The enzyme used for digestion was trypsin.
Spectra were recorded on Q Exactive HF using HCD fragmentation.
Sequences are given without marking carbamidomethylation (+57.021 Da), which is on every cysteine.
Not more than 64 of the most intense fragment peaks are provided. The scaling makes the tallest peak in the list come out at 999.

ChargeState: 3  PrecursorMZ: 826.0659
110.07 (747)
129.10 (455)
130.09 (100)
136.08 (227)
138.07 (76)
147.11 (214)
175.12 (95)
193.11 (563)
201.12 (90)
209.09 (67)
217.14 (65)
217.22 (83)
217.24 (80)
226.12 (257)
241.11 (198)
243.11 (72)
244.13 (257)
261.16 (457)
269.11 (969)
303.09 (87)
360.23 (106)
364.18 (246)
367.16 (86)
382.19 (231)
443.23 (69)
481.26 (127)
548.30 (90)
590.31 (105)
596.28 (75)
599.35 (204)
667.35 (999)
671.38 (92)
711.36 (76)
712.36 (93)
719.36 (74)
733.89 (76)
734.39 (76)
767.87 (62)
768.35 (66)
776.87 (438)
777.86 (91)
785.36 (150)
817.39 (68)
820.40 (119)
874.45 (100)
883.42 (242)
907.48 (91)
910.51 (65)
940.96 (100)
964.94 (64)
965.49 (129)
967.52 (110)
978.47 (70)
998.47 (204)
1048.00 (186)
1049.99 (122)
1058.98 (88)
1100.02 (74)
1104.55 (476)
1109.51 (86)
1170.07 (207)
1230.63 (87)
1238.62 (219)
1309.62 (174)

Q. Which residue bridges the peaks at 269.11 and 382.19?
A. The spacing comes out at 113.08. That corresponds to leucine or isoleucine (L/I), residue mass 113.08.

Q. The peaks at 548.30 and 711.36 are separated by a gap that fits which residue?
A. Spacing 163.06 -> tyrosine (Y), residue mass 163.06.

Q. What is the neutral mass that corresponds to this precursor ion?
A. 2475.176 Da, obtained as 3 × (m/z − 1.00728).

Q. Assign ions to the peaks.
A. 147.11 y_1; 261.16 y_2; 360.23 y_3; 548.30 y_5; 711.36 y_6; 907.48 y_8; 1230.63 y_11; 940.96 y_16(2+); 998.47 y_17(2+); 1048.00 y_18(2+); 1104.55 y_19(2+); 1170.07 y_20(2+); 269.11 b_2; 382.19 b_3; 481.26 b_4; 596.28 b_5; 785.36 b_13(2+); 883.42 b_15(2+); 964.94 b_16(2+); 1058.98 b_18(2+); 129.10 y_1-18; 130.09 y_1-17; 244.13 y_2-17; 874.45 y_15-18(2+); 364.18 b_3-18; 1049.99 b_18-18(2+); 1100.02 b_19-17(2+); 241.11 a_2; 820.40 prec-17(3+); 201.12 TV internal; 110.07 H immonium; 136.08 Y immonium

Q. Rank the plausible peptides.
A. HMLVDDDYTRPPEPVYSTVNK (confidence 0.99)

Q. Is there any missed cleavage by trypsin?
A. Missed sites: 0.

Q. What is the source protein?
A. Disks large homolog 2 (DLG2, Q15700), residues 333 to 353.

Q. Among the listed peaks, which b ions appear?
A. b2, b3, b4, b5, b13, b15, b16 and b18.